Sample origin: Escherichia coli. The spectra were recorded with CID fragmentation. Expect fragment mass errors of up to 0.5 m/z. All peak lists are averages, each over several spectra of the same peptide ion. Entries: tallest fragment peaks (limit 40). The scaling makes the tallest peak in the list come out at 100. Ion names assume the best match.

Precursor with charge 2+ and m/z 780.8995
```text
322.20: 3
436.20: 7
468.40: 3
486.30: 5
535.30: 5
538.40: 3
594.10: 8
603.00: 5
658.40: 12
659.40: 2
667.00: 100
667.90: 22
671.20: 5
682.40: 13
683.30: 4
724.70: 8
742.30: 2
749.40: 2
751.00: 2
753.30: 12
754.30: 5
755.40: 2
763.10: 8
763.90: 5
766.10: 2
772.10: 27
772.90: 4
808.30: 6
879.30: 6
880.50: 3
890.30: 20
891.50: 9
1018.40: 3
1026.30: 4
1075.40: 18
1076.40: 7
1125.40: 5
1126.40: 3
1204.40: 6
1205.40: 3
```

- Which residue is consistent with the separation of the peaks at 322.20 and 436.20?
  That is a gap of 114.00, so it matches asparagine (N) (residue mass 114.04).

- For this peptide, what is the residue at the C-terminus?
  Arginine, written R.

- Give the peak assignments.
  - 322.20: y2
- 436.20: y3
- 535.30: y4
- 682.40: y5
- 753.30: y6
- 890.30: y7
- 1018.40: y8
- 1075.40: y9
- 538.40: y9^2
- 1204.40: y10
- 667.00: y11^2
- 724.70: y12^2
- 486.30: b4
- 671.20: b6
- 808.30: b7
- 879.30: b8
- 1026.30: b9
- 1125.40: b10
- 772.10: precursor-18^2
- 683.30: y5 13C
- 754.30: y6 13C
- 1076.40: y9 13C
- 1126.40: b10 13C
- 1205.40: y10 13C

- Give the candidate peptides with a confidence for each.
  IDKEGQHAFVNFR
Posterior probability: 99%

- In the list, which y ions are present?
  y2, y3, y4, y5, y6, y7, y8, y9, y10, y11 and y12.

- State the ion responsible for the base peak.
  The peak at m/z 667.00 is y11^2: the last 11 residues (KEGQHAFVNFR), charge 2+.

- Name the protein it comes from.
  Protein YceI (yceI, P0A8X2), residues 27 to 39.

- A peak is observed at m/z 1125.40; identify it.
  The m/z 1125.40 peak is b10, meaning the first 10 residues (IDKEGQHAFV), charge 1+.